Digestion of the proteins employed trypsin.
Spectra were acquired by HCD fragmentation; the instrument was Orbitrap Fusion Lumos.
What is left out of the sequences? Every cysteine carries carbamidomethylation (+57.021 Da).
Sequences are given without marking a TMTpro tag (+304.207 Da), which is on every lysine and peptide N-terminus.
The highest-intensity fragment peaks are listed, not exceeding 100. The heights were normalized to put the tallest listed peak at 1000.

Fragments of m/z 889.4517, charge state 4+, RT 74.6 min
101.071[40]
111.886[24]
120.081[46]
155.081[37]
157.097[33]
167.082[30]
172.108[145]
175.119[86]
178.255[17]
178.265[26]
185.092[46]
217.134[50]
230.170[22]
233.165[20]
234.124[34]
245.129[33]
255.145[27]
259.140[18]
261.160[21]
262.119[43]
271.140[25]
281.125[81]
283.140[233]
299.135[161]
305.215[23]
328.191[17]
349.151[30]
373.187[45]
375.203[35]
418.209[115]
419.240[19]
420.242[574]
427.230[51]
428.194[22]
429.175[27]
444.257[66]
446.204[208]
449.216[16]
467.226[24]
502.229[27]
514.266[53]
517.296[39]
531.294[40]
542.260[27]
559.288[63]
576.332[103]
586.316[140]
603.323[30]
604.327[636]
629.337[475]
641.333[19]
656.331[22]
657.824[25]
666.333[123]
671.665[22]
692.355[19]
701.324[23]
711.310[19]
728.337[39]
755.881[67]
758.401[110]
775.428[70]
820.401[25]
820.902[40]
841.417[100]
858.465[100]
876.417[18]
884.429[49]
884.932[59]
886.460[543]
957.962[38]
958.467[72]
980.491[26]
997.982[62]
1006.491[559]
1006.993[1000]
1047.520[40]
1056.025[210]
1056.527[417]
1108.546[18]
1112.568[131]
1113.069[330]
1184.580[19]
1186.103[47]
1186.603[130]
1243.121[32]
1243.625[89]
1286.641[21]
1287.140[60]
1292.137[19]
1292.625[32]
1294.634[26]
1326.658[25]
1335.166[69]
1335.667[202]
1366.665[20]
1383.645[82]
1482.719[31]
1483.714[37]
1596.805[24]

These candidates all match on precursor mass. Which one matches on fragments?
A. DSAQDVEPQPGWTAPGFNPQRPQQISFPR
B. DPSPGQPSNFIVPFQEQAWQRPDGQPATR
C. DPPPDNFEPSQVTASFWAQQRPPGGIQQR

Candidate B: DPSPGQPSNFIVPFQEQAWQRPDGQPATR.

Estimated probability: 99%
Identified fragments: {"y1": 175.119, "y4": 444.257, "y6": 629.337, "y8": 841.417, "y11²⁺": 656.331, "y13²⁺": 755.881, "y14²⁺": 820.401, "y15²⁺": 884.429, "y16²⁺": 957.962, "y17²⁺": 1006.491, "y18²⁺": 1056.025, "y19²⁺": 1112.568, "y20²⁺": 1186.103, "y21²⁺": 1243.121, "y22²⁺": 1286.641, "y23²⁺": 1335.166, "b1": 420.242, "b2": 517.296, "b3": 604.327, "b5": 758.401, "b6": 886.460, "b9": 1184.580, "y2-NH3": 259.140, "y4-NH3": 427.230, "y9-NH3": 980.491, "y10-NH3": 1108.546, "y11-NH3": 1294.634, "y17-NH3²⁺": 997.982, "y18-NH3²⁺": 1047.520, "y23-NH3²⁺": 1326.658, "b3-H2O": 586.316, "b24-NH3²⁺": 1483.714, "a3": 576.332, "a6": 858.465, "internal PG": 155.081, "internal PS-CO": 157.097, "internal PS-H2O": 167.082, "internal PS": 185.092, "internal PF-CO": 217.134, "internal FI-CO": 233.165, "internal NF-CO": 234.124, "internal PF": 245.129, "internal FI": 261.160, "internal NF": 262.119, "internal PSN-H2O": 281.125, "internal PGQ": 283.140, "internal PSN": 299.135, "internal SNF": 349.151, "internal PFQ": 373.187, "internal NFI": 375.203, "internal PSNF": 446.204, "internal PSPGQ": 467.226, "internal PFQE": 502.229, "internal PSNFI": 559.288, "internal PFQEQA": 701.324, "imm Q": 101.071, "imm F": 120.081, "cleaved tag": 305.215, "y14²⁺ isotope": 820.902, "y15²⁺ isotope": 884.932, "y16²⁺ isotope": 958.467, "y17²⁺ isotope": 1006.993, "y18²⁺ isotope": 1056.527, "y19²⁺ isotope": 1113.069, "y20²⁺ isotope": 1186.603, "y21²⁺ isotope": 1243.625, "y22²⁺ isotope": 1287.140, "y23²⁺ isotope": 1335.667}